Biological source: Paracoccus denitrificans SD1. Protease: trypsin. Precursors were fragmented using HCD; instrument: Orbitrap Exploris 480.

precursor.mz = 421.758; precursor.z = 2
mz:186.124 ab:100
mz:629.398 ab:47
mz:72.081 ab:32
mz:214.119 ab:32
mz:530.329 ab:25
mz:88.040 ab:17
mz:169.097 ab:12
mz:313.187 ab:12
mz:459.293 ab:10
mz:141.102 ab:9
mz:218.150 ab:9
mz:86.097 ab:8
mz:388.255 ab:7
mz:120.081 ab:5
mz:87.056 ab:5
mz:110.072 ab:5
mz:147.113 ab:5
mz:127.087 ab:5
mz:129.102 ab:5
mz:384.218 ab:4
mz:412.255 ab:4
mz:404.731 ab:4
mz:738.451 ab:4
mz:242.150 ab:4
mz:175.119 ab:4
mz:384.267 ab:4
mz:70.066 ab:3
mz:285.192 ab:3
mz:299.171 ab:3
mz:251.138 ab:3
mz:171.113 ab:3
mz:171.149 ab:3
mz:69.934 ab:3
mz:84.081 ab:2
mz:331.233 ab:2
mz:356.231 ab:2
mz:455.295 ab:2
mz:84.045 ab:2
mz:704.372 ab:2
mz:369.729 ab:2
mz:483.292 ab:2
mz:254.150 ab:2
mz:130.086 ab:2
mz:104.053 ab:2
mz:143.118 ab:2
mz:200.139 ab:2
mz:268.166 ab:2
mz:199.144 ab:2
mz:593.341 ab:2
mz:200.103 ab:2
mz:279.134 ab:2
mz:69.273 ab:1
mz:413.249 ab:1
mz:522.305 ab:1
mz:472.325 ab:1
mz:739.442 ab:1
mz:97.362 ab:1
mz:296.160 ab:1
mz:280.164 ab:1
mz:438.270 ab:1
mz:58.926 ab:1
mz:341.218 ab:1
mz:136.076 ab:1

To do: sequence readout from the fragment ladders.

Precursor at m/z 421.758 and 2+, hence neutral mass 841.501 Da.

Beginning at water plus a proton (19.018), read the y ions from the C-terminus:
y1 147.113: +128.095 = K
y2 218.150: +71.037 = A
y3 331.233: +113.083 = L/I
y4 388.255: +57.022 = G
y5 459.293: +71.038 = A
y6 530.329: +71.036 = A
y7 629.398: +99.069 = V
Delta (MH+ - last y): 213.11 = tentatively G + R, or N + V, order unknown

b-ion series, N-terminus onward, starting at 1.007 (a proton):
b2 214.119: +213.112 = tentatively G + R, or N + V, order unknown
b3 313.187: +99.068 = V

Partial sequence: [213.112]VAAGLAK. L stands for leucine or isoleucine, which have the same mass.

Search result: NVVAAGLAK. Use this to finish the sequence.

The gap of 213.112 is NV, calculated 213.111.
The peptide's calculated mass is 841.502 Da.

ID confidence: confident
Peak assignments:
147.11  y1+
218.15  y2+
331.23  y3+
388.26  y4+
459.29  y5+
530.33  y6+
629.40  y7+
214.12  b2+
313.19  b3+
129.10  y1-H2O+
130.09  y1-NH3+
200.14  y2-H2O+
296.16  b3-NH3+
87.06  a1+
186.12  a2+
285.19  a3+
413.25  precursor-NH3++
143.12  internal VA-CO
171.11  internal VA
171.15  internal VV-CO
199.14  internal VV
200.10  internal AAG
242.15  internal VAA
299.17  internal VAAG
341.22  internal VVAA
72.08  immonium V
84.08  immonium K-NH3
86.10  immonium L/I